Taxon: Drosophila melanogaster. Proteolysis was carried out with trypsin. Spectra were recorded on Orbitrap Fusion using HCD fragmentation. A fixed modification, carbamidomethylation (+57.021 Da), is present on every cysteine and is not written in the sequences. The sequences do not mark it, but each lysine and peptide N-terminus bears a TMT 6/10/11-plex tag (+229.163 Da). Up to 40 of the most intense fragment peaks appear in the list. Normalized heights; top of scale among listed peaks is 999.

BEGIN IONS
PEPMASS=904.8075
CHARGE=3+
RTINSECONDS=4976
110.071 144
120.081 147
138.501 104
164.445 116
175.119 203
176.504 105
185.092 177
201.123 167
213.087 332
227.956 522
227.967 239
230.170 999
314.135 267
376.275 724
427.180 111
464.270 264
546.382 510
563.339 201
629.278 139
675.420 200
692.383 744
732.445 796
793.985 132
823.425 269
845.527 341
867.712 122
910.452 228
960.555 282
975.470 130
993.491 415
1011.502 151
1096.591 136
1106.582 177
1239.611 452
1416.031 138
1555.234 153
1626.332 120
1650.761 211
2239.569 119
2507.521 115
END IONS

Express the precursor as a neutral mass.
It is 2711.401 Da, since (m/z − 1.00728) × 3 gives that value.

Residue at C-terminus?
K (lysine).

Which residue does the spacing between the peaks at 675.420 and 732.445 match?
Taking the difference yields 57.025, in agreement with glycine (G), residue mass 57.021.

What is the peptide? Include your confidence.
AYVEMSTIDPDTSLDIGEGIK
Match probability: 0.99
Other candidates: nothing close

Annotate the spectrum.
| m/z | ion |
|---|---|
| 376.275 | y1 +K |
| 546.382 | y3 +GI |
| 675.420 | y4 +E |
| 732.445 | y5 +G |
| 845.527 | y6 +I |
| 960.555 | y7 +D |
| 464.270 | b2 +AY |
| 563.339 | b3 +V |
| 692.383 | b4 +E |
| 823.425 | b5 +M |
| 910.452 | b6 +S |
| 1011.502 | b7 +T |
| 1239.611 | b9 +ID |
| 993.491 | b7-H2O |
| 1106.582 | b8-H2O |
| 185.092 | internal DP-CO |
| 201.123 | internal SL |
| 213.087 | internal DP |
| 314.135 | internal PDT |
| 629.278 | internal PDTSLD |
| 230.170 | intact tag |